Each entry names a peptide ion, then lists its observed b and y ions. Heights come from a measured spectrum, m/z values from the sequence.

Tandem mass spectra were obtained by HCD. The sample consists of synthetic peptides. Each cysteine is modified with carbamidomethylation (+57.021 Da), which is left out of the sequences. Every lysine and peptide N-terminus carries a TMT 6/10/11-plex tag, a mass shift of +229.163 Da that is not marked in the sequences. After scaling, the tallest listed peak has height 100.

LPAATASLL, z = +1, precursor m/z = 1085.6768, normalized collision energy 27
954.582 Th / 80 b8
841.498 Th / 61 b7
754.466 Th / 63 b6
743.430 Th / 100 y8
683.429 Th / 46 b5
582.381 Th / 48 b4
575.340 Th / 1 y6
511.344 Th / 26 b3
504.303 Th / 3 y5
440.307 Th / 5 b2
343.254 Th / 99 b1
332.218 Th / 1 y3

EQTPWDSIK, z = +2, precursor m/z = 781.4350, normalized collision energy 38
1203.657 Th / 2 y8
1186.594 Th / 5 b8
1075.599 Th / 5 y7
1073.510 Th / 7 b7
986.478 Th / 30 b6
974.551 Th / 44 y6
877.498 Th / 7 y5
871.451 Th / 5 b5
691.419 Th / 21 y4
685.372 Th / 1 b4
588.319 Th / 71 b3
576.392 Th / 100 y3
489.360 Th / 19 y2
487.779 Th / 3 y6^2+
487.271 Th / 92 b2
376.276 Th / 86 y1
359.213 Th / 79 b1

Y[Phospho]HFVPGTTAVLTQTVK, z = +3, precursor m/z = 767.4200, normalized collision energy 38
1088.688 Th / 4 y8
1017.651 Th / 4 y7
918.582 Th / 17 y6
856.396 Th / 100 b4
805.498 Th / 36 y5
757.327 Th / 35 b3
722.932 Th / 2 y12^2+
704.450 Th / 18 y4
691.839 Th / 5 b10^2+
642.305 Th / 8 b9^2+
610.259 Th / 16 b2
606.786 Th / 4 b8^2+
576.392 Th / 38 y3
556.262 Th / 3 b7^2+
505.739 Th / 4 b6^2+
477.228 Th / 3 b5^2+
475.344 Th / 29 y2
473.200 Th / 6 b1
428.701 Th / 16 b4^2+
379.167 Th / 8 b3^2+
376.276 Th / 56 y1
305.633 Th / 2 b2^2+